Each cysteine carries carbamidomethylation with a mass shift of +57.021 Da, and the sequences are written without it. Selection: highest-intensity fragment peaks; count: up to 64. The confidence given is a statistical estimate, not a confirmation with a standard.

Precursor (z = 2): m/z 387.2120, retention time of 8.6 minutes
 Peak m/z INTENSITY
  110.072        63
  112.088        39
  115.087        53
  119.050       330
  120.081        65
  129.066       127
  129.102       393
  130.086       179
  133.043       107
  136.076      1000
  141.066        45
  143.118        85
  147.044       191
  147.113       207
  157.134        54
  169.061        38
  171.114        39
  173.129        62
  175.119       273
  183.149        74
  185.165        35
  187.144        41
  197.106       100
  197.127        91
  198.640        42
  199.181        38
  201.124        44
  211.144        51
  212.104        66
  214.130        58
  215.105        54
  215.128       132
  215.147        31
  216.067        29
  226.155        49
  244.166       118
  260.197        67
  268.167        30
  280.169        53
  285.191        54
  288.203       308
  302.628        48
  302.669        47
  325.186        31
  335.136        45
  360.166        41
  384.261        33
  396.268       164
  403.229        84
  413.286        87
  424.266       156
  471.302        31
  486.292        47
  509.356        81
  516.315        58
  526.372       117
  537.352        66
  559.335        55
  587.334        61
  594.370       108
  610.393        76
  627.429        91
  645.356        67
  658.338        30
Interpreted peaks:
ion	m/z
y1	175.12
y2	288.20
y3	403.23
y4	516.32
y5	645.36
b2	129.07
imm. R-NH3	112.09
Putative peptide: GAEIDIR (confidence 90%)
PTMs: none
Theoretical neutral mass: 772.4079 Da
Precursor error: +2.0 ppm
Share of listed intensity explained: 15%
Bonds covered: 5 of 6
Precursor neutral mass: 772.409 Da

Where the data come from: The sample originates from Brachypodium distachyon. Conditions of this sample: material: leaf; health: healthy; extract: co-immunoprecipitation eluate, in-gel trypsin digest. Digestion protease: trypsin. Spectra were acquired by HCD fragmentation; the instrument was Q Exactive HF.